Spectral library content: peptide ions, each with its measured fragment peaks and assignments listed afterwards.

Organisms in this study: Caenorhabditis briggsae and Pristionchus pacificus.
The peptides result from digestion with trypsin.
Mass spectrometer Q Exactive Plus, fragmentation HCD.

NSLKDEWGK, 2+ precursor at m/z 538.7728
    84.045 (8) [immonium E-H2O]
    84.081 (44) [immonium K-NH3]
    86.097 (100) [immonium L/I]
    87.056 (16) [a1]
    88.040 (9) [immonium D]
    101.072 (11)
    101.108 (6) [immonium K]
    102.055 (9) [immonium E]
    110.072 (9)
    120.081 (7)
    124.040 (11)
    129.066 (7)
    129.102 (62) [y1-H2O]
    130.065 (7)
    130.086 (14) [y1-NH3]
    136.076 (8)
    147.113 (38) [y1]
    157.061 (10)
    157.134 (41)
    167.056 (10)
    173.129 (17) [int(SL-CO)]
    174.087 (31) [a2]
    175.119 (12)
    185.128 (22)
    186.123 (12) [y2-H2O]
    188.038 (8)
    189.087 (9)
    191.118 (7)
    201.124 (6) [int(SL)]
    202.082 (35) [b2]
    204.135 (42) [y2]
    205.064 (8)
    223.065 (6)
    297.157 (14) [b3-H2O]
    299.062 (25)
    301.059 (25)
    315.166 (19) [b3]
    390.214 (25) [y3]
    392.215 (13)
    417.037 (15)
    438.236 (15) [y7++]
    477.738 (10)
    481.751 (38) [y8++]
    486.744 (11)
    501.242 (7) [y4-H2O]
    505.106 (7)
    519.260 (16) [y4]
    521.255 (12)
    529.768 (26) [p-H2O++]
    530.262 (63) [p-NH3++]
    553.772 (7)
    558.291 (8) [b5]
    562.285 (78)
    634.281 (25) [y5]
    646.328 (9)
    647.332 (16)
    687.330 (10) [b6]
    703.375 (7)
    704.850 (15)
    762.378 (42) [y6]
    875.462 (24) [y7]
    876.451 (8)
    890.455 (11)
    891.464 (15)
How sure: very strong, 99%

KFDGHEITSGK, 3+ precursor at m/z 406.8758
    85.085 (10)
    86.097 (47) [immonium L/I]
    101.108 (9) [a1]
    102.056 (26) [immonium E]
    110.072 (37) [immonium H]
    113.071 (10)
    120.081 (23) [immonium F]
    127.087 (5)
    129.103 (100) [y1-H2O]
    130.086 (23) [y1-NH3]
    136.076 (7)
    147.113 (30) [y1]
    152.071 (6)
    161.074 (8)
    175.119 (16)
    186.123 (8) [y2-H2O]
    189.069 (9)
    194.057 (8)
    195.088 (6) [int(GH)]
    197.129 (5) [int(IT-H2O)]
    204.135 (26) [y2]
    215.139 (5) [int(IT)]
    231.149 (8)
    235.107 (6) [int(FD-CO)]
    262.669 (11)
    263.103 (6) [int(FD)]
    270.632 (32)
    274.187 (5)
    279.145 (21)
    284.630 (19) [b5-NH3++]
    291.166 (28) [y3]
    293.146 (12) [b5++]
    293.643 (6)
    313.193 (17)
    343.666 (6)
    349.151 (21) [b6-NH3++]
    357.664 (17) [b6++]
    386.205 (12) [y7++]
    387.272 (8)
    391.197 (6) [b3]
    392.214 (37) [y4]
    395.198 (8)
    397.712 (21)
    400.208 (6)
    401.200 (92) [p-NH3+++]
    414.205 (5) [b7++]
    414.714 (34) [y8++]
    422.219 (5)
    429.189 (5)
    448.220 (6) [b4]
    472.227 (31) [y9++]
    502.297 (11)
    505.299 (25) [y5]
    519.236 (5)
    524.331 (8)
    536.757 (16) [b10++]
    545.763 (79) [y10++]
    570.337 (12)
    585.279 (9) [b5]
    625.379 (8)
    634.341 (24) [y6]
    697.292 (6) [b6-NH3]
    714.316 (8) [b6]
    828.417 (5) [y8]
How sure: very strong, 99%

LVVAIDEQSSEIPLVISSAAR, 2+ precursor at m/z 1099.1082
    159.113 (3)
    173.129 (5) [int(IS-CO)]
    175.119 (7) [y1]
    185.165 (6) [a2]
    201.124 (7) [int(IS)]
    213.160 (14) [b2]
    244.166 (4)
    246.155 (3) [y2]
    256.129 (3)
    284.197 (5) [int(VAI)]
    312.228 (14) [b3]
    317.195 (3) [y3]
    355.271 (3) [a4]
    383.266 (30) [b4]
    397.281 (9)
    399.224 (4) [int(VAID)]
    404.226 (4) [y4]
    468.354 (3) [a5]
    491.259 (25) [y5]
    496.348 (14) [b5]
    528.265 (3)
    557.258 (3)
    566.369 (7)
    604.341 (26) [y6]
    611.377 (6) [b6]
    627.336 (4)
    641.354 (4)
    656.317 (4)
    703.414 (8) [y7]
    713.435 (4)
    740.419 (5) [b7]
    783.443 (3)
    789.322 (4)
    803.428 (3)
    860.368 (4)
    868.481 (9) [b8]
    913.548 (100) [y9]
    915.566 (3)
    948.488 (4)
    955.514 (7) [b9]
    1001.492 (3)
    1024.523 (3) [b10-H2O]
    1026.637 (20) [y10]
    1072.516 (4)
    1090.089 (3)
    1153.566 (9) [b11-H2O]
    1155.678 (11) [y11]
    1171.585 (11) [b11]
    1189.576 (3)
    1242.709 (24) [y12]
    1266.650 (3) [b12-H2O]
    1270.706 (3)
    1284.665 (9) [b12]
    1327.719 (4)
    1329.741 (37) [y13]
    1370.792 (3)
    1440.758 (4) [y14-NH3]
    1457.804 (19) [y14]
    1458.785 (5)
    1586.850 (10) [y15]
    1684.842 (3) [y16-NH3]
    1701.873 (33) [y16]
    1814.944 (7) [y17]
    1885.987 (4) [y18]
How sure: very strong, 99%

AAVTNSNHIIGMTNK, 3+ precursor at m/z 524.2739
    110.072 (13) [immonium H]
    115.087 (44) [a2]
    129.103 (28) [y1-H2O]
    143.082 (39) [b2]
    143.118 (10)
    147.113 (14) [y1]
    159.113 (10)
    173.129 (27)
    175.120 (23)
    185.165 (10)
    197.128 (15)
    199.181 (100)
    201.124 (20)
    215.139 (34)
    227.176 (35)
    238.119 (10) [y4-H2O++]
    242.150 (13) [b3]
    243.133 (24)
    246.157 (9)
    253.093 (11)
    254.077 (10)
    262.153 (15)
    270.145 (14)
    379.711 (18) [y7-H2O++]
    380.209 (34) [y7-NH3++]
    383.122 (11)
    400.147 (14)
    409.221 (13)
    414.223 (11)
    414.721 (22)
    420.221 (42)
    423.726 (20)
    431.725 (40)
    446.273 (28)
    467.737 (10)
    489.278 (11)
    517.311 (13)
    533.306 (34)
    550.267 (19) [y5]
    591.323 (11)
    604.307 (15)
    606.303 (9) [y11-NH3++]
    614.810 (31) [y11++]
    628.340 (10)
    646.392 (25)
    656.825 (14) [y12-NH3++]
    662.360 (10)
    663.348 (26) [y6]
    665.334 (100) [y12++]
    692.341 (24)
    714.867 (41) [y13++]
    750.389 (12) [y14++]
    757.385 (29)
    758.413 (21)
    759.414 (24) [y7-NH3]
    760.408 (10)
    775.434 (13)
    776.432 (21) [y7]
    804.422 (33)
    821.384 (91)
    846.450 (12)
    862.444 (12)
    933.469 (12)
    934.472 (22)
How sure: very strong, 99%

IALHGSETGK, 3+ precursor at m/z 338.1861
    72.082 (4)
    74.061 (4) [y1++]
    84.045 (3) [immonium E-H2O]
    84.082 (11) [immonium K-NH3]
    86.061 (1)
    86.097 (100) [immonium L/I]
    87.056 (1)
    102.055 (1) [immonium E]
    102.092 (2)
    110.072 (16) [immonium H]
    114.092 (1)
    120.081 (1)
    129.102 (13) [y1-H2O]
    130.086 (4) [y1-NH3]
    133.986 (2)
    136.076 (2)
    138.066 (1)
    147.113 (6) [y1]
    157.134 (15) [a2]
    166.061 (1)
    171.138 (1)
    175.119 (2)
    185.129 (5) [b2]
    186.125 (1) [y2-H2O]
    204.134 (4) [y2]
    205.916 (1)
    234.124 (2)
    240.134 (1)
    251.151 (3) [int(LH)]
    258.145 (1)
    295.156 (5)
    304.177 (2)
    305.182 (4) [y3]
    310.484 (1)
    316.488 (12)
    322.187 (6) [int(ALH)]
    349.165 (3) [y7-H2O++]
    358.172 (40) [y7++]
    397.195 (3)
    410.182 (1)
    414.714 (7) [y8++]
    423.705 (1)
    432.713 (2)
    437.703 (1)
    441.227 (2) [y9-H2O++]
    450.233 (22) [y9++]
    521.256 (1) [y5]
    578.278 (13) [y6]
    607.277 (1)
    715.337 (6) [y7]
How sure: very strong, 99%